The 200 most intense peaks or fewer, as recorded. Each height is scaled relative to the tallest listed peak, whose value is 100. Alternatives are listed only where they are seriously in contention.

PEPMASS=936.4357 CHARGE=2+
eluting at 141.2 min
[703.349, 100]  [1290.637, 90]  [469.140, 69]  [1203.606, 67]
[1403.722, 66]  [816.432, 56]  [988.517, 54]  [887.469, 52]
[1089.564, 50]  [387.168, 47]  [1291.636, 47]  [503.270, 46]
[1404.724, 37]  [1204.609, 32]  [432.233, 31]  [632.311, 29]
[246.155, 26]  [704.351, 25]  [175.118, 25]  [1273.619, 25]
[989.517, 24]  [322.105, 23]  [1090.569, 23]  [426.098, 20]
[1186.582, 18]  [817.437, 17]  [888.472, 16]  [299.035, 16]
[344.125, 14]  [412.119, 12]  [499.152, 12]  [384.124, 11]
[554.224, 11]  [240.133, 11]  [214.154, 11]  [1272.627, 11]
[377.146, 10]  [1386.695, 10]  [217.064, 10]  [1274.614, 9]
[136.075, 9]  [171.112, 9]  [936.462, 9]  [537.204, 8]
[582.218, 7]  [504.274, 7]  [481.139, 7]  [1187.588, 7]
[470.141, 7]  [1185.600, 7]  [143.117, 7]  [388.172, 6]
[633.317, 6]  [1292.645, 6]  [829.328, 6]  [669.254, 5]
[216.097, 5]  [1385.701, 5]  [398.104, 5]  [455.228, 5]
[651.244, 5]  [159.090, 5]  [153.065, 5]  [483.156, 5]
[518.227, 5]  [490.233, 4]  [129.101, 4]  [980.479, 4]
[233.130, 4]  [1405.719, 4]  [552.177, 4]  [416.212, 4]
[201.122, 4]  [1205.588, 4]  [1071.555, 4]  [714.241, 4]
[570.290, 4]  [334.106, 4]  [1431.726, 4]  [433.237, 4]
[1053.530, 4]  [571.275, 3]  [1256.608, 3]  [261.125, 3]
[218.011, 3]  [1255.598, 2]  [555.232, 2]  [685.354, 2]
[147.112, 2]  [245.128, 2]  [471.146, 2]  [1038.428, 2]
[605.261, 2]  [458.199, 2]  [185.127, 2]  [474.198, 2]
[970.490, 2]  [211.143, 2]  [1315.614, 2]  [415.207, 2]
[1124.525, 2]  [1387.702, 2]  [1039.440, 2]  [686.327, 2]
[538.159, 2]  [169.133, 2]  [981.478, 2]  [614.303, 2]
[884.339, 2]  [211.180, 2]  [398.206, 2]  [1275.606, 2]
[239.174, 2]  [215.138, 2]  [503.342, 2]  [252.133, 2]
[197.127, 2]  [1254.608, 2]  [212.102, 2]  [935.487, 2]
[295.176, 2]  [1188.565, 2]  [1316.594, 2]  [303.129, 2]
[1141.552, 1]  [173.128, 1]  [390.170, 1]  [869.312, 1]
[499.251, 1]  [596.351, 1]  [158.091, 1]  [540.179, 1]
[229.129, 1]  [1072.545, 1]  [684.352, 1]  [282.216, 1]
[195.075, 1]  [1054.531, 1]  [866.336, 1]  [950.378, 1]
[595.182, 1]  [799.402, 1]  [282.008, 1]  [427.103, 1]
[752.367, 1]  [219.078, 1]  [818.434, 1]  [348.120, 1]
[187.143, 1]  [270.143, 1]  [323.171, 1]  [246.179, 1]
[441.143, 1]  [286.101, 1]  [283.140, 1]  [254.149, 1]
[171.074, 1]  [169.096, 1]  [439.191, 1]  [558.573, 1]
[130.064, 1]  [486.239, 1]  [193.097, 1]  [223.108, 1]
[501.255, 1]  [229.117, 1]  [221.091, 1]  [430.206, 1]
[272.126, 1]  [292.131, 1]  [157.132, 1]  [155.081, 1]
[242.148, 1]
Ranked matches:
  AVC(+47.98)M(+15.99)LSNTTAIAEAWAR, probability 0.90
Cleavages seen: 15 of 16
Measured neutral mass: 1870.857 Da
What each peak is: y1 at 175.118, y2 at 246.155, y3 at 432.233, y4 at 503.270, y5 at 632.311, y6 at 703.349, y7 at 816.432, y8 at 887.469, y9 at 988.517, y10 at 1089.564, y11 at 1203.606, y12 at 1290.637, y13 at 1403.722, b2 at 171.112, b3 at 322.105, b4 at 469.140, b5 at 582.218, b6 at 669.254, b8 at 884.339, y1-NH3 at 158.091, y2-NH3 at 229.129, y3-NH3 at 415.207, y4-NH3 at 486.239, y5-H2O at 614.303, y6-NH3 at 686.327, y7-NH3 at 799.402, y10-H2O at 1071.555, y10-NH3 at 1072.545, y11-H2O at 1185.600, y11-NH3 at 1186.582, y12-H2O at 1272.627, y12-NH3 at 1273.619, y13-H2O at 1385.701, y13-NH3 at 1386.695, b5-CH4SO at 518.227, b6-CH4SO at 605.261, b6-H2O at 651.244, b8-H2O at 866.336, a2 at 143.117, a4 at 441.143, internal AI-CO at 157.132, internal LS-CO at 173.128, internal AI at 185.127, internal LS at 201.122, internal NT at 216.097, internal M(+15.99)L-CO at 233.130, internal M(+15.99)L at 261.125, internal C(+47.98)M(+15.99) at 299.035, internal SNT at 303.129, internal VC(+47.98)M(+15.99) at 398.104, internal C(+47.98)M(+15.99)L at 412.119, internal LSNT at 416.212, internal AEAW at 458.199, internal C(+47.98)M(+15.99)LS at 499.152, imm. W at 159.090, y3 13C at 433.237, b4 13C at 470.141, b4 13C2 at 471.146, y4 13C at 504.274, y5 13C at 633.317, y6 13C at 704.351, y7 13C at 817.437, y7 13C2 at 818.434, y8 13C at 888.472, y9 13C at 989.517, y10 13C at 1090.569, y11-NH3 13C at 1187.588, y11 13C at 1204.609, y12-NH3 13C at 1274.614, y12 13C at 1291.636, y12 13C2 at 1292.645, y13-NH3 13C at 1387.702, y13 13C at 1404.724, y13 13C2 at 1405.719

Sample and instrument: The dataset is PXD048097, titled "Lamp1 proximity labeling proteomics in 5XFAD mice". The sample originates from Mus musculus. Proteolysis: trypsin. Run on Q Exactive, fragmented with HCD.